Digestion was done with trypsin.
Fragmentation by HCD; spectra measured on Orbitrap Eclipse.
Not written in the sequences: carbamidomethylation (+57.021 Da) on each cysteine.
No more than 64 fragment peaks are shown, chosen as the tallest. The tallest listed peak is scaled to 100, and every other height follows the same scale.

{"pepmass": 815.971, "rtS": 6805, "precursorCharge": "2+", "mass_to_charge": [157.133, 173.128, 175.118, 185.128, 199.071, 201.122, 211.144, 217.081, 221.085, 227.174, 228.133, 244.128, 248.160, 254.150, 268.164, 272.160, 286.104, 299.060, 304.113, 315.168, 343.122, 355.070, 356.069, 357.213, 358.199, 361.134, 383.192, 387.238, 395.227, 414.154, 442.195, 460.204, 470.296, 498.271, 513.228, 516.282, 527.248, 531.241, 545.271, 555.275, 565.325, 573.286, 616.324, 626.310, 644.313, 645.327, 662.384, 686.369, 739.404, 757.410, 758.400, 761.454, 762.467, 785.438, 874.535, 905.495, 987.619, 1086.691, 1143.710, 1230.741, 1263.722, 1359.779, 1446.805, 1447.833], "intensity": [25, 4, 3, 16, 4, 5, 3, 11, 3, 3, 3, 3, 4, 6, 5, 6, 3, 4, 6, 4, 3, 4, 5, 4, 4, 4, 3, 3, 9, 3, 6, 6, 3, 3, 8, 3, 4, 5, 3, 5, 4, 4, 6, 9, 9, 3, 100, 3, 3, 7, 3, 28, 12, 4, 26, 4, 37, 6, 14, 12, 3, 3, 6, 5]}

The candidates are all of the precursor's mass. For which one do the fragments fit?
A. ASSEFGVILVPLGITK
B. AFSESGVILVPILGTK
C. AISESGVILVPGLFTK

Best fit: C
The b and y ion matches total 1 for A, 1 for B and 16 for C.

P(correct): 99%
Annotation: 157.133 is a2 | 173.128 is internal IS-CO | 185.128 is b2 | 199.071 is internal SE-H2O | 201.122 is internal IS | 217.081 is internal SE | 227.174 is internal IL | 244.128 is internal SGV | 248.160 is y2 | 254.150 is b3-H2O | 268.164 is internal PGL | 272.160 is b3 | 286.104 is internal SES-H2O | 304.113 is internal SES | 357.213 is internal SGVI | 361.134 is internal SESG | 383.192 is b4-H2O | 395.227 is y3 | 516.282 is internal PGLFT | 527.248 is b6-H2O | 565.325 is y5 | 616.324 is a7 | 626.310 is b7-H2O | 644.313 is b7 | 662.384 is y6 | 739.404 is b8-H2O | 757.410 is b8 | 761.454 is y7 | 874.535 is y8 | 987.619 is y9 | 1086.691 is y10 | 1143.710 is y11 | 1230.741 is y12 | 1359.779 is y13 | 1446.805 is y14